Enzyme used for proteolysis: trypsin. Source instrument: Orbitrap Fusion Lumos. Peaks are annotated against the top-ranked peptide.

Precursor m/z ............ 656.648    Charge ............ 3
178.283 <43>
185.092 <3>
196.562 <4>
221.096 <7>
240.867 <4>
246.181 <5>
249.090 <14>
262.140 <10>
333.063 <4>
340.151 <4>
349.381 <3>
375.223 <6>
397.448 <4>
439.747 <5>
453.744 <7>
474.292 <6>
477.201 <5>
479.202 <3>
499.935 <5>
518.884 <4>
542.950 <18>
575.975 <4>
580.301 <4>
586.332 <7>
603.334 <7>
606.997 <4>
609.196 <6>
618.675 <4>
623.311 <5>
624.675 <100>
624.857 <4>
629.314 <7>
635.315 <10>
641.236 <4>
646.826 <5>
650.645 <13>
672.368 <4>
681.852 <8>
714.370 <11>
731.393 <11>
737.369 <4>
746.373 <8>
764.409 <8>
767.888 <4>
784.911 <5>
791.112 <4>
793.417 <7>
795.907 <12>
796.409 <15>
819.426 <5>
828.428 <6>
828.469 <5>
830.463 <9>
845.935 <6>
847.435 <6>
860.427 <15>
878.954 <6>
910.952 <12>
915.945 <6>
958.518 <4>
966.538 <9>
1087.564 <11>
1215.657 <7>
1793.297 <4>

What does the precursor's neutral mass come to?
1966.922 Da [(m/z − 1.00728) × 3].

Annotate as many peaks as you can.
[(860.427, "y14²⁺"), (796.409, "y13²⁺ 13C"), (249.090, "b2"), (650.645, "precursor-H2O³⁺"), (795.907, "y13²⁺"), (910.952, "y15²⁺"), (1087.564, "y9"), (731.393, "y6"), (714.370, "y6-NH3"), (635.315, "precursor-CH4SO³⁺"), (262.140, "y2"), (830.463, "y7"), (746.373, "y12²⁺"), (681.852, "y11²⁺"), (221.096, "a2"), (1215.657, "y10"), (603.334, "y5"), (828.428, "y14-CH4SO²⁺"), (878.954, "y15-CH4SO²⁺"), (474.292, "y4"), (375.223, "y3"), (477.201, "b4"), (958.518, "y8"), (737.369, "y12-H2O²⁺"), (185.092, "b2-CH4SO")]

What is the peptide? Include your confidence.
M[Oxidation]TEVEM[Oxidation]KEQVQEVLDK
Posterior probability: 0.99